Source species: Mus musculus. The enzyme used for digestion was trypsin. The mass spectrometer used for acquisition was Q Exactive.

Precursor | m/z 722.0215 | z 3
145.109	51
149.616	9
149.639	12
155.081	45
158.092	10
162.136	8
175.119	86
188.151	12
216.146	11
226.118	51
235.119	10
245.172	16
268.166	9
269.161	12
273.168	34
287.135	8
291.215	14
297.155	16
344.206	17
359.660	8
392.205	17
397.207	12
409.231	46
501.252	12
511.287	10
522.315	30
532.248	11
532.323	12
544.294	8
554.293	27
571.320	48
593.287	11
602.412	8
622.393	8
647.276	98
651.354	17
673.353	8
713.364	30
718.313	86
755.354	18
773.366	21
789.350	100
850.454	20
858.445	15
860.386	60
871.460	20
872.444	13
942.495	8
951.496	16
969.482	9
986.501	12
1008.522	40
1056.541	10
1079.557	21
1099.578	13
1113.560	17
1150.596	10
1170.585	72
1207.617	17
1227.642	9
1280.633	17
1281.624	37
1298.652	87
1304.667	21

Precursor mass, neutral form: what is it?
2163.043 Da, the result of (m/z minus 1.00728) times 3.

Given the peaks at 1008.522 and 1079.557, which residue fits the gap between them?
With a residue mass of 71.037, alanine (A) matches the gap of 71.035.

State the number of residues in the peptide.
It has 22 residues.

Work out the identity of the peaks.
175.119  y1
409.231  y3
522.315  y4
651.354  y5
850.454  y7
951.496  y8
1008.522  y9
1079.557  y10
1150.596  y11
1207.617  y12
1304.667  y13
532.248  b5
647.276  b6
718.313  b7
789.350  b8
860.386  b9
158.092  y1-NH3
392.205  y3-NH3
155.081  internal PG
226.118  internal APG
235.119  internal PH
287.135  internal GTQ
297.155  internal AAPG
145.109  cleaved tag

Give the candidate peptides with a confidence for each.
[+144.1021]-DGTGGDAAAPGAAGTQAELPHR
Confidence: 99%
Other candidates: none